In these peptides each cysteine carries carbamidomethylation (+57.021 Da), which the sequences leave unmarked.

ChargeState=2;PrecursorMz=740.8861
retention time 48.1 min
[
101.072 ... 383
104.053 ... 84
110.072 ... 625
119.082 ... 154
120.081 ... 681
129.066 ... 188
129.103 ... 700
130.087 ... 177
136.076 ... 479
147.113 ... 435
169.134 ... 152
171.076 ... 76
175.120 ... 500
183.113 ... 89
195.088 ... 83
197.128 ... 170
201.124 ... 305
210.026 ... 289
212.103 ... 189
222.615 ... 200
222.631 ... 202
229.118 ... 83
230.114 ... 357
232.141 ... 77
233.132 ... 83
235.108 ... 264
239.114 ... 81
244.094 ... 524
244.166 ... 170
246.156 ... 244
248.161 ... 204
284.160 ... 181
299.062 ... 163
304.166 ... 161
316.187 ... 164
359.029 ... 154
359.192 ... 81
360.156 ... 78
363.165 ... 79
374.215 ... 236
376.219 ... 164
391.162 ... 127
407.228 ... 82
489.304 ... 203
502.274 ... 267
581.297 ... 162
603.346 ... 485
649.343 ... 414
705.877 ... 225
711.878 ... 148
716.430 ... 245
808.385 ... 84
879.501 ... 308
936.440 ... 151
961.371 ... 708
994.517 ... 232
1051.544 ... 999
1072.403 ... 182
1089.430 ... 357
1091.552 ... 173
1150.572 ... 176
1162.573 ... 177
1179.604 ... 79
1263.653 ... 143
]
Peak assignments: 147.113 -> y1, 248.161 -> y2, 376.219 -> y3, 489.304 -> y4, 603.346 -> y5, 716.430 -> y6, 879.501 -> y7, 994.517 -> y8, 1051.544 -> y9, 1179.604 -> y10, 201.124 -> b2, 129.103 -> y1-18, 130.087 -> y1-17, 359.192 -> y3-17, 1162.573 -> y10-17, 581.297 -> y10-18^2, 183.113 -> b2-18, 284.160 -> b3-18, 101.072 -> Imm-Q, 136.076 -> Imm-Y
Top candidate: LSTQGDYINLQTK, 0.99
Chemical formula: C64H105N17O23
Precursor error: +0.5 ppm
Explained intensity: 38%
Bonds covered: 11 of 12
Species: Homo sapiens
Observed mass: 1479.758 Da
Residues the ladder does not order: L1-S2

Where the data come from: Species sampled: Homo sapiens. The fragmentation method was HCD.